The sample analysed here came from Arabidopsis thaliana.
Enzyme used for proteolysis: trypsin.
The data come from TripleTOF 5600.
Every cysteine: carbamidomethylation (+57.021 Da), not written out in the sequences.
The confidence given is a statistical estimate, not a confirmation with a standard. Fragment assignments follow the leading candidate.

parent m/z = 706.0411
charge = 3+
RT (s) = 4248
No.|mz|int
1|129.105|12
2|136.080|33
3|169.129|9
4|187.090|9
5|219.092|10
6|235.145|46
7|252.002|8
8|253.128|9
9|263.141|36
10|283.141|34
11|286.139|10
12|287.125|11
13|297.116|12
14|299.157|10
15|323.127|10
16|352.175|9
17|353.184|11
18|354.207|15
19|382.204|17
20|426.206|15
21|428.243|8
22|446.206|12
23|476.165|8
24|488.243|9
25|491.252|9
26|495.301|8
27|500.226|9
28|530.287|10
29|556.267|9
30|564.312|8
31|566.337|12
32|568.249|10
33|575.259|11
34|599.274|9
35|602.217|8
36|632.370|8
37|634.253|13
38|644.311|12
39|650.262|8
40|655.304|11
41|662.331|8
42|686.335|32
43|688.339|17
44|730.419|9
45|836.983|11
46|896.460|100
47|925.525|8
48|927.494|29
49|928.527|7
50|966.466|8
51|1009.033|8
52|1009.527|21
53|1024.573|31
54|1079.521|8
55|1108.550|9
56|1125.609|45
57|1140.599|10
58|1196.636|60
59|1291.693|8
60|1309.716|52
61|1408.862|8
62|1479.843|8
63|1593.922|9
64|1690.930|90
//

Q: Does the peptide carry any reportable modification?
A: No, there is none to report.

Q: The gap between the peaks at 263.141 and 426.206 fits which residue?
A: With a residue mass of 163.063, tyrosine (Y) matches the gap of 163.065.

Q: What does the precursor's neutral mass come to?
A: It comes to 2115.101 Da, via (m/z − 1.00728) × 3.

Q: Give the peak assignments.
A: 235.145 a2; 263.141 b2; 283.141 internal-PNA; 426.206 b3; 446.206 internal-YPNA; 564.312 y15+++; 686.335 y5; 896.460 y7; 927.494 y16++; 1009.033 y17++; 1024.573 y8; 1125.609 y9; 1196.636 y10; 1291.693 y11-H2O; 1309.716 y11; 1479.843 y13; 1690.930 y15

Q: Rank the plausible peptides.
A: VYYPNAVLATKPISNYFR - 99%